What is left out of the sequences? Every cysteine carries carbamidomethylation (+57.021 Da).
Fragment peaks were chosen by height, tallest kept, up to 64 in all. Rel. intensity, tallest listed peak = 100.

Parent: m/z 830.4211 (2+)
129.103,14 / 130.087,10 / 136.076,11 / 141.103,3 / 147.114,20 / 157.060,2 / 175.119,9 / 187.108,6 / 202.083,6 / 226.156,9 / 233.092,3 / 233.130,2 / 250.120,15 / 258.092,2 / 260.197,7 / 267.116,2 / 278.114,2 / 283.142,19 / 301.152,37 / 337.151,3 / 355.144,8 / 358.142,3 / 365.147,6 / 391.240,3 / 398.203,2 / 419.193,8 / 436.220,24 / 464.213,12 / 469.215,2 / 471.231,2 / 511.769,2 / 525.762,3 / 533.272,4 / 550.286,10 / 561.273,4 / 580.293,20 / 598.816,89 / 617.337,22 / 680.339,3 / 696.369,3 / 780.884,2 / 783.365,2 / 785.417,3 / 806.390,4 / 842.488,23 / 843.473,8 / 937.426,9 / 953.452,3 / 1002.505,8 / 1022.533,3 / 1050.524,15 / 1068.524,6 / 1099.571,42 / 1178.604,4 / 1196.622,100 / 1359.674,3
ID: VSNYPPCPKPEMIK [confident, 99%]
Theoretical neutral mass: 1658.8160 Da
Precursor error: +7.0 ppm
Share of listed intensity explained: 85%
Bonds covered: 11 of 13
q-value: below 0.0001
Order not fixed by the main ion series: P8-K9, P10-E11
Fragment assignments: y1-H2O at 129.103; y1-NH3 at 130.087; immonium Y at 136.076; y1 at 147.114; b2 at 187.108; SN internal at 202.083; PK internal at 226.156; NY-CO internal at 250.120; PC internal at 258.092; y2 at 260.197; NY internal at 278.114; b3-H2O at 283.142; b3 at 301.152; PPC internal at 355.144; PEM internal at 358.142; SNY internal at 365.147; y3 at 391.240; a4 at 436.220; b4 at 464.213; PEMI internal at 471.231; a5 at 533.272; y9++ at 550.286; b5 at 561.273; PPCPK internal at 580.293; y10++ at 598.816; y5 at 617.337; y11++ at 680.339; y13++ at 780.884; y7 at 842.488; y8 at 1002.505; y9 at 1099.571; y10-H2O at 1178.604; y10 at 1196.622; y11 at 1359.674

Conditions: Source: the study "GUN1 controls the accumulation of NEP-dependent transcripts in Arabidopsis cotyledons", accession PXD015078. Source organism: Arabidopsis thaliana. Recorded for this sample: strain: Col-0; genotype: wild type; material: seedlings (cotyledons); treatment: lincomycin; time: 6 days after sowing; extract: soluble protein fraction. Enzymatic digestion was performed using trypsin. Instrument of acquisition: Q Exactive.